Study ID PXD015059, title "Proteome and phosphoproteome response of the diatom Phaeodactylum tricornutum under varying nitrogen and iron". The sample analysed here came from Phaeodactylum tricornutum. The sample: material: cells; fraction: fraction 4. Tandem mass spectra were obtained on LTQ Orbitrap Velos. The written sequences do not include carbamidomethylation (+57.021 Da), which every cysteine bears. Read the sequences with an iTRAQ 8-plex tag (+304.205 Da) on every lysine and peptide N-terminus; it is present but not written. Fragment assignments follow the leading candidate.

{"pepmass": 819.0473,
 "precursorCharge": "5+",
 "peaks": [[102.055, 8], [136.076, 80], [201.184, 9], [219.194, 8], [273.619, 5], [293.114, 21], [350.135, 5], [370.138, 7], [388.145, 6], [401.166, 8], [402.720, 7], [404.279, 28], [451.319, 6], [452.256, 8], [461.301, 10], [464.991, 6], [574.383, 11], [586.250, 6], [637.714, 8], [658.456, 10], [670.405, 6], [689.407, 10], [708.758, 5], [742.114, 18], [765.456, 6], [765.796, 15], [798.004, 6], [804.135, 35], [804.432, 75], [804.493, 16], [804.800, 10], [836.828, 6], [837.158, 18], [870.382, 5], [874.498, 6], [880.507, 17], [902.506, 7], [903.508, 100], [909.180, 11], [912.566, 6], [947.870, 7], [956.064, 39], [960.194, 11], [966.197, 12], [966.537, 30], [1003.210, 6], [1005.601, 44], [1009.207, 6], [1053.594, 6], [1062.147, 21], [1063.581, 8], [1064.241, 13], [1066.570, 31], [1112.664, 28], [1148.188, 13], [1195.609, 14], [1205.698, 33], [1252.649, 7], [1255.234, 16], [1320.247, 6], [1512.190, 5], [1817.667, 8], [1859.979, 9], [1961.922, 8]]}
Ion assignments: E immonium = 102.055, Y immonium = 136.076, int(YE) = 293.114, int(YEG) = 350.135, int(EGNS) = 388.145, int(GLDD) = 401.166, b1 = 404.279, y1 = 451.319, b2 = 461.301, b3 = 574.383, y8+++ = 637.714, y3++ = 658.456, b4 = 689.407, y11+++ = 742.114, y12+++ = 765.796, y13+++ = 804.135, b5 = 804.432, y14+++ = 837.158, b6 = 903.508, y16+++ = 909.180, y7++ = 912.566, y8++ = 956.064, y18+++ = 966.197, y18+++ iso1 = 966.537, y9++ = 1005.601, y19+++ = 1009.207, y10++ = 1062.147, y20+++ = 1063.581, b7 = 1066.570, y11++ = 1112.664, y12++ = 1148.188, b8 = 1195.609, y13++ = 1205.698, b9 = 1252.649, y14++ = 1255.234
Top candidate: VGLDDVYEGNSEVDATIVSTEYDKKK, probability 0.99
Modifications: only the fixed ones | Molecular formula: C152[13C]28H292N42[15N]4O60 | Monoisotopic mass: 4090.2033 Da | Mass error: -0.8 ppm | Intensity explained: 78% | Neutral mass: 4090.200 Da | Residues whose order the peaks leave open: S11-E12, T20-D23